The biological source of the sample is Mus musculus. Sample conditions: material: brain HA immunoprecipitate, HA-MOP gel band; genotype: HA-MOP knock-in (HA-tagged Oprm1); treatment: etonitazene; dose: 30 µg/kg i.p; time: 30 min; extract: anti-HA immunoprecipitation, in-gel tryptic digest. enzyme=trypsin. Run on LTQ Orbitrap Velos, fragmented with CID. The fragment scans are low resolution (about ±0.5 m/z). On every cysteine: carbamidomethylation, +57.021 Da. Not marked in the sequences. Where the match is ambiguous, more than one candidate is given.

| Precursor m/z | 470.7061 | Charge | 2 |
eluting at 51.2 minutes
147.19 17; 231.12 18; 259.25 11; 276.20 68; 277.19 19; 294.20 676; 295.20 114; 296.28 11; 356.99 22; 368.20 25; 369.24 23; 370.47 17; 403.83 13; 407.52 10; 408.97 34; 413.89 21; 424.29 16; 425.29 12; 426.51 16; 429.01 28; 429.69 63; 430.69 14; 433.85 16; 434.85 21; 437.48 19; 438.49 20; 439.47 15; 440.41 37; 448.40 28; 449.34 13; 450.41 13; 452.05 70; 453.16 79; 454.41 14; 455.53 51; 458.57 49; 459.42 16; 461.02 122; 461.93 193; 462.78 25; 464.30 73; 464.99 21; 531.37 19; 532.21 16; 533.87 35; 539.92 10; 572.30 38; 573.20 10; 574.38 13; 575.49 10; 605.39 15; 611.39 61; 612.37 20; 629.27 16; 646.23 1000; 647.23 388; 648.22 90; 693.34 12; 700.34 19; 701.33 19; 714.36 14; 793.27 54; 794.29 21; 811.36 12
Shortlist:
1. (-17.03)-QQEYDFK (0.99)
PTMs: cyclisation to pyroglutamate on the N-terminus | Elemental formula: C43H57N9O15 | Bond coverage: 3 of 6 | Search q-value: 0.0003 | Measured neutral mass: 939.398 Da | Stretches of unproven order: Q1-E3, Y4-D5
Peak identities: 276.20 = y2-H2O | 294.20 = y2 | 461.93 = prec-H2O++ | 572.30 = y4 | 573.20 = y4 isotope | 794.29 = b6